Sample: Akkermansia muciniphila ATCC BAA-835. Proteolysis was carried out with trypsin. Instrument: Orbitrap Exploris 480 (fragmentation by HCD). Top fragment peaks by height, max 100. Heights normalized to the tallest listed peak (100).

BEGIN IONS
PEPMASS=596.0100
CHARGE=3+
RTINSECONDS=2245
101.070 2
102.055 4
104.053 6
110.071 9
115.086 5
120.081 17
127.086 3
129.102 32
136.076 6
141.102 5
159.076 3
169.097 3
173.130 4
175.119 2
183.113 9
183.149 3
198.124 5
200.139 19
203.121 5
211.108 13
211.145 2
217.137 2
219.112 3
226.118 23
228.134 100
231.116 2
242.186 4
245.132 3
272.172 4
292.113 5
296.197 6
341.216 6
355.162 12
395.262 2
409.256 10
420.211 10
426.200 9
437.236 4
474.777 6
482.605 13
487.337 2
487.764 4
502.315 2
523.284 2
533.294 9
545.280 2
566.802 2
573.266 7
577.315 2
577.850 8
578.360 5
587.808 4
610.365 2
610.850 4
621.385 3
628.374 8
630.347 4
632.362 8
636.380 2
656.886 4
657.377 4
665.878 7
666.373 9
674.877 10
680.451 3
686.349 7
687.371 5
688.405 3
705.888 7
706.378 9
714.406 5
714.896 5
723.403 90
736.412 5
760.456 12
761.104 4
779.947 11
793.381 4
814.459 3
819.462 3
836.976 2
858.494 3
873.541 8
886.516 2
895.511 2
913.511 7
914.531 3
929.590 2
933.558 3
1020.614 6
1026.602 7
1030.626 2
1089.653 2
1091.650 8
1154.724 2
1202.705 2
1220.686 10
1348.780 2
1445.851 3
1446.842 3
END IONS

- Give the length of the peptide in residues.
  A total of 16 residues.

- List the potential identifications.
  * INIPQEAFIKVLKTGD [secure, 99%]

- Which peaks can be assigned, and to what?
  * 292.113 = y_3
* 420.211 = y_4
* 533.294 = y_5
* 632.362 = y_6
* 760.456 = y_7
* 873.541 = y_8
* 1020.614 = y_9
* 1091.650 = y_10
* 1220.686 = y_11
* 610.850 = y_11(2+)
* 674.877 = y_12(2+)
* 723.403 = y_13(2+)
* 482.605 = y_13(3+)
* 779.947 = y_14(2+)
* 836.976 = y_15(2+)
* 228.134 = b_2
* 341.216 = b_3
* 665.878 = y_12-18(2+)
* 666.373 = y_12-17(2+)
* 714.406 = y_13-18(2+)
* 714.896 = y_13-17(2+)
* 211.108 = b_2-17
* 200.139 = a_2
* 159.076 = int(TG)
* 183.149 = int(IP-28)
* 198.124 = int(PQ-28)
* 211.145 = int(IP)
* 219.112 = int(AF)
* 226.118 = int(PQ)
* 242.186 = int(IK)
* 355.162 = int(PQE)
* 426.200 = int(PQEA)
* 573.266 = int(PQEAF)
* 686.349 = int(PQEAFI)
* 101.070 = immonium Q
* 102.055 = immonium E
* 120.081 = immonium F